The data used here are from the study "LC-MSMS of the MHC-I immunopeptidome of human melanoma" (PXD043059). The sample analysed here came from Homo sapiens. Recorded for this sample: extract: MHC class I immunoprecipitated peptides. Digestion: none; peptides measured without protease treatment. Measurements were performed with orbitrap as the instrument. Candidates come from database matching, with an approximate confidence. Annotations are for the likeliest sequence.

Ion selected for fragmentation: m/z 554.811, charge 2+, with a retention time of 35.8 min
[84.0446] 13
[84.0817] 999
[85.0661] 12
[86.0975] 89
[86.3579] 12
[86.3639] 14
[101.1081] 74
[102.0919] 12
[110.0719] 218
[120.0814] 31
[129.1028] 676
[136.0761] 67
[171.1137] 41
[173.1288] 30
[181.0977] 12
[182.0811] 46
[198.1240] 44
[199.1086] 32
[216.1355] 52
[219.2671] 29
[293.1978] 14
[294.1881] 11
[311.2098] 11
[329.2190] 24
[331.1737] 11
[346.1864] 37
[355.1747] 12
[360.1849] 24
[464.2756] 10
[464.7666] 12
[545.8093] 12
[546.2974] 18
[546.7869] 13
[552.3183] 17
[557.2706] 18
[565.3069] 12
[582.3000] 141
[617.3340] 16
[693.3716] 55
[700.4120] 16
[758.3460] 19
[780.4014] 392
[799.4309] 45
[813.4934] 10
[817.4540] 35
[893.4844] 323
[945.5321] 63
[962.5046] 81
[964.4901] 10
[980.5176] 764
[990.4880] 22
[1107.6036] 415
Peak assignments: 182.0811: y1; 565.3069: y4; 693.3716: y5; 780.4014: y6; 893.4844: y7; 980.5176: y8; 216.1355: b2; 329.2190: b3; 700.4120: b6; 813.4934: b7; 464.2756: b8++; 962.5046: y8-H2O; 198.1240: b2-H2O; 199.1086: b2-NH3; 311.2098: b3-H2O; 101.1081: a1; 545.8093: precursor-H2O++; 546.2974: precursor-NH3++; 84.0446: immonium Q-NH3; 84.0817: immonium K-NH3; 86.0975: immonium L/I; 136.0761: immonium Y
Rank 1: KSISQRINY (prob. 99%)
Modified residues: none
Molecular formula: C48H81N15O15
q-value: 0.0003
Protein: Torsin-3A (TOR3A, Q9H497)
Location: 386-394
Residues whose order the peaks leave open: none